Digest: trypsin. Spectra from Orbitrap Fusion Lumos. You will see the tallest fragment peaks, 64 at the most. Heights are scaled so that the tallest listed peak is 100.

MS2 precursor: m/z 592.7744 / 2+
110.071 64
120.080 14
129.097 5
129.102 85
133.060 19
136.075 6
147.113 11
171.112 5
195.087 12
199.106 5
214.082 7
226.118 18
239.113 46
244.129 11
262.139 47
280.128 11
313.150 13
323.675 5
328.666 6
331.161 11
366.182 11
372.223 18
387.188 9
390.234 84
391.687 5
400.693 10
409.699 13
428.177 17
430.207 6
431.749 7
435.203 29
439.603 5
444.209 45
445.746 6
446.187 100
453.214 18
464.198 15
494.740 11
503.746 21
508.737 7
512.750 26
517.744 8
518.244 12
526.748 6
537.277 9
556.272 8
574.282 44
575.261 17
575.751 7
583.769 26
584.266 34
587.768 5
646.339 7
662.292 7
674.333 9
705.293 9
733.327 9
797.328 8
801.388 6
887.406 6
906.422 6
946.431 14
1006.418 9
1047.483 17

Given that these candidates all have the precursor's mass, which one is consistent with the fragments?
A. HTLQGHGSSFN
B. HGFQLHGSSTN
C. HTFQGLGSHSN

Choice A (HTLQGHGSSFN). Count the b and y ions that match: 12 for A, 4 for B and 5 for C.

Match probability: 0.99
Identified fragments:
133.060,y1+
280.128,y2+
705.293,y7+
946.431,y9+
1047.483,y10+
239.113,b2+
537.277,b5+
674.333,b6+
366.182,b7++
409.699,b8++
453.214,b9++
526.748,b10++
328.666,b6-H2O++
400.693,b8-H2O++
887.406,b9-H2O+
444.209,b9-H2O++
517.744,b10-H2O++
646.339,a6+
583.769,prec-H2O++
584.266,prec-NH3++
110.071,imm. H
120.080,imm. F